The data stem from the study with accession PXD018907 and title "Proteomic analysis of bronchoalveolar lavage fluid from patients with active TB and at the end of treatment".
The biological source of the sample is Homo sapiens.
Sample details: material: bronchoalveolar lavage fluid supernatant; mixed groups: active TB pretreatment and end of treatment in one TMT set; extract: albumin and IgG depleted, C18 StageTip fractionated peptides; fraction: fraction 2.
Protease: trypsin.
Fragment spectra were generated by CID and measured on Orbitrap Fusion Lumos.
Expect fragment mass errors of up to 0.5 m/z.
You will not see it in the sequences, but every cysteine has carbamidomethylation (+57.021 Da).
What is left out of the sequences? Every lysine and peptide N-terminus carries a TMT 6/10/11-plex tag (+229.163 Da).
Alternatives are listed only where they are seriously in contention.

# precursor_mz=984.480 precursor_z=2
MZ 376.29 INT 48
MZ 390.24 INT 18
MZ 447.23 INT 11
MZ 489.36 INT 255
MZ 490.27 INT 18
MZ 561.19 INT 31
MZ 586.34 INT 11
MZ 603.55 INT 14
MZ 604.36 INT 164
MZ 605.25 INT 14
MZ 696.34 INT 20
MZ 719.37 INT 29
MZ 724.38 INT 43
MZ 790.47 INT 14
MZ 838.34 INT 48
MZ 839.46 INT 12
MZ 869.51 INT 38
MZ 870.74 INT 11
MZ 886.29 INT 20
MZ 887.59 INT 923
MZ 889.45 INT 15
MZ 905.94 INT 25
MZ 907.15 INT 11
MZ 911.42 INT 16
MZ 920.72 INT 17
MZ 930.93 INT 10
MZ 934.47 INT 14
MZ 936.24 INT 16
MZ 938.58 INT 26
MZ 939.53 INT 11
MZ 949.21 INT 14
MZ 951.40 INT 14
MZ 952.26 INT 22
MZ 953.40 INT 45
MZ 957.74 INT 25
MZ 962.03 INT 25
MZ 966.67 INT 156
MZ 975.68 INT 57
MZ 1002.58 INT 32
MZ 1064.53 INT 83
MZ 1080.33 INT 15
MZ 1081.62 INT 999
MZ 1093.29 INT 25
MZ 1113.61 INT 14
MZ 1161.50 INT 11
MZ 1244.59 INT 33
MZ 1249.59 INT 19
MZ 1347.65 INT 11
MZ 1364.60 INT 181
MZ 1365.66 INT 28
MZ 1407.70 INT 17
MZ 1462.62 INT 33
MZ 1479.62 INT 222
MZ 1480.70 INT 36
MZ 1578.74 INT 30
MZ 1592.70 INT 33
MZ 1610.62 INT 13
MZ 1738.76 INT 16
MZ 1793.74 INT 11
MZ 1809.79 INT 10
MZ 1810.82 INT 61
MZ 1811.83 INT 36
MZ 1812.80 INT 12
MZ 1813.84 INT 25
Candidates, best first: {"CGNYNQDPADDLK": 0.99}
Theoretical neutral mass: 1966.9460 Da; Matched intensity: 85%; Cleavages seen: 11 of 12; Source protein: IgGFc-binding protein (FCGBP, Q9Y6R7); Cleavage: one end was not made by the enzyme
Peak identities: 376.29 y1 | 390.24 b1 | 489.36 y2 | 490.27 y2 M+1 | 561.19 b3 | 604.36 y3 | 605.25 y3 M+1 | 696.34 a4 | 719.37 y4 | 724.38 b4 | 790.47 y5 | 838.34 b5 | 839.46 b5 M+1 | 869.51 y6-H2O | 887.59 y6 | 966.67 b6 | 975.68 parent-H2O++ | 1002.58 y7 | 1064.53 b7-NH3 | 1081.62 b7 | 1244.59 y9 | 1249.59 b9 | 1364.60 b10 | 1365.66 b10 M+1 | 1462.62 b11-NH3 | 1479.62 b11 | 1480.70 b11 M+1 | 1578.74 y12 | 1592.70 b12